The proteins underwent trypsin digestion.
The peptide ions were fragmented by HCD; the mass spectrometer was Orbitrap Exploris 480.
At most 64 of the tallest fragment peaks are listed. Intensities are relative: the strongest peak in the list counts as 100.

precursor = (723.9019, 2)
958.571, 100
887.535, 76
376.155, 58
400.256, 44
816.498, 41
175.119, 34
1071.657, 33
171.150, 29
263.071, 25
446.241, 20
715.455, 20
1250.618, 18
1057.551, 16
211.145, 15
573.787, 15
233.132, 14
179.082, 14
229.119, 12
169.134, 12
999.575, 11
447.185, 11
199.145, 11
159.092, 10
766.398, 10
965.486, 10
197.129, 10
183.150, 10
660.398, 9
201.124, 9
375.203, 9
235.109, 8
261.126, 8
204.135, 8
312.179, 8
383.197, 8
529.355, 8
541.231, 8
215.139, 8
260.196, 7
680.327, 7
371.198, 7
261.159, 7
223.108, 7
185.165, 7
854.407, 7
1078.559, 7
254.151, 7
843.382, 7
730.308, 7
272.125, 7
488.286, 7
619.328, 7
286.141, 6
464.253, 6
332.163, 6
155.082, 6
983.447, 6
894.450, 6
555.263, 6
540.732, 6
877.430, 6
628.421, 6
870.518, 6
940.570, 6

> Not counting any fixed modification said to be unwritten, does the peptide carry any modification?
Yes, specifically oxidation on M3.

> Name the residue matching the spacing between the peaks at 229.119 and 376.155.
Observed 147.036, residue mass 147.035, matched to methionine (M) with oxidation.

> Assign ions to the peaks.
175.12 = y1 +R, 529.36 = y4 +LQI, 628.42 = y5 +V, 715.46 = y6 +S, 816.50 = y7 +T, 887.54 = y8 +A, 958.57 = y9 +A, 1071.66 = y10 +I, 229.12 = b2 +ID, 376.16 = b3 +M(ox), 870.52 = y8-NH3, 940.57 = y9-H2O, 201.12 = a2, 233.13 = int M(ox)I-CO, 261.13 = int M(ox)I, 263.07 = int DM(ox), 332.16 = int M(ox)IA

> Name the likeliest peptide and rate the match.
IDM(ox)IAATSVLQIR
Assignment confidence: secure, 99%
Probable co-eluting peptide: VVGDLAQFMVQNK (2+), giving 199.15 = b2, 261.16 = y2, 488.29 = y4, 619.33 = y5, 766.40 = y6, 894.45 = y7, 965.49 = y8, 1250.62 = y11